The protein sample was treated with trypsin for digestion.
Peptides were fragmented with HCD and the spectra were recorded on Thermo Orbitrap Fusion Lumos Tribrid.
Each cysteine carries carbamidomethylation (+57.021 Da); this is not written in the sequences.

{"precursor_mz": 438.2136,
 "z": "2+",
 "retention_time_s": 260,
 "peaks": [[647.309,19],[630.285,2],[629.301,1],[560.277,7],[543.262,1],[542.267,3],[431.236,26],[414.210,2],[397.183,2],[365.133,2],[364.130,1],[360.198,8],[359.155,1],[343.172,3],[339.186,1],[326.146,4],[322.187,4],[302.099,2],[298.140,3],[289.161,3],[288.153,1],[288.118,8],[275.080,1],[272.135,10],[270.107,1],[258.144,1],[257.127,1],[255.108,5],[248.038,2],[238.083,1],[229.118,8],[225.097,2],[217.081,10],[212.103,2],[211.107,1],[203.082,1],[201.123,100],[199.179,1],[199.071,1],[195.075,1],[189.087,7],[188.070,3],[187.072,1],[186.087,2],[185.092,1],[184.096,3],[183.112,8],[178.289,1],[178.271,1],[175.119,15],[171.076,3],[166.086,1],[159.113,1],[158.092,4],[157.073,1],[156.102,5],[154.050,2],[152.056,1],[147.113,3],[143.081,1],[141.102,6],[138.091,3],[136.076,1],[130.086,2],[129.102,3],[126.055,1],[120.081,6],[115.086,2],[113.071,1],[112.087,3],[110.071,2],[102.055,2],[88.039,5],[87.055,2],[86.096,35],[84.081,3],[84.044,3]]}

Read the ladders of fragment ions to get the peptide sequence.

The precursor ion (m/z 438.2136, charge 2+) has a neutral mass of 874.413 Da.

In the y series, reading runs from the C-terminus and begins at water plus a proton (19.018):
y1 175.119: +156.101 = R
y2 289.161: +114.042 = N
y3 360.198: +71.037 = A
y4 431.236: +71.038 = A
y5 560.277: +129.041 = E
y6 647.309: +87.032 = S
From the last y ion up to MH+: 228.11 = a gap that may be D + L/I, or E + V, or M + P (this step gives no order)

From these steps alone: [228.11]SEAANR.

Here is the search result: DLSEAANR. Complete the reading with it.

- DL: calculated 228.111, observed 228.11
The peptide's calculated mass is 874.414 Da.

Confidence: 99%
Identified fragments: Imm-E-H2O = 84.044 | Imm-L/I = 86.096 | Imm-N = 87.055 | a1 = 88.039 | Imm-E = 102.055 | Imm-R-NH3 = 112.087 | int AA-CO = 115.086 | int AA = 143.081 | y1-NH3 = 158.092 | y1 = 175.119 | int AN = 186.087 | int SE-CO = 189.087 | int SE-H2O = 199.071 | a2 = 201.123 | b2-H2O = 211.107 | int SE = 217.081 | b2 = 229.118 | int SEA-H2O = 270.107 | y2-NH3 = 272.135 | int SEA = 288.118 | a3 = 288.153 | y2 = 289.161 | b3-H2O = 298.140 | y3-NH3 = 343.172 | int SEAA = 359.155 | y3 = 360.198 | y4-NH3 = 414.210 | y4 = 431.236 | y5-H2O = 542.267 | y5 = 560.277 | y6-H2O = 629.301 | y6-NH3 = 630.285 | y6 = 647.309